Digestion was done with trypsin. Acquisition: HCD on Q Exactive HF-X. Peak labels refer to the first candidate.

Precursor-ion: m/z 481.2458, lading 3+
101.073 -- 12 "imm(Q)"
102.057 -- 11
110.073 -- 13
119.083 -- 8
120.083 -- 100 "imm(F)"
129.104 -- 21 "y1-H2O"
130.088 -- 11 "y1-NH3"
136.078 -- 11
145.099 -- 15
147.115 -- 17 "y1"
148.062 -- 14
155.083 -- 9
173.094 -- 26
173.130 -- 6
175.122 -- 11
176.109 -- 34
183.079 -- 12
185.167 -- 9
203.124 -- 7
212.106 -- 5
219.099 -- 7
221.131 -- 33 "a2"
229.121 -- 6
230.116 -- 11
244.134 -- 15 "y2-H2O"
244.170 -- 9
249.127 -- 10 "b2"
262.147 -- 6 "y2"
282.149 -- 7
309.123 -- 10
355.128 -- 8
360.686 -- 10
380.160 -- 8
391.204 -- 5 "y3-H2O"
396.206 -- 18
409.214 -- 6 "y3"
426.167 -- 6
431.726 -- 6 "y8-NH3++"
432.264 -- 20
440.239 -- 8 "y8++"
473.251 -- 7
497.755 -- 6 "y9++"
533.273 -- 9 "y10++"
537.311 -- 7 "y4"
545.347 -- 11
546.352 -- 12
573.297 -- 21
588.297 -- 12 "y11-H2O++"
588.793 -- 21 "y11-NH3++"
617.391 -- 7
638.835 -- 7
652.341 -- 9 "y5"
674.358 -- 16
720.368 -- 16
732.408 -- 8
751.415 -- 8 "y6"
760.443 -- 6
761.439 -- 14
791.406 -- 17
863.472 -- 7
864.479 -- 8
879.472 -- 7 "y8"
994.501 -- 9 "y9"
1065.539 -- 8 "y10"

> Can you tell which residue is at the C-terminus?
The residue is lysine (K).

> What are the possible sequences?
FTQADGAVDKFN[Deamidated]K
How sure: firm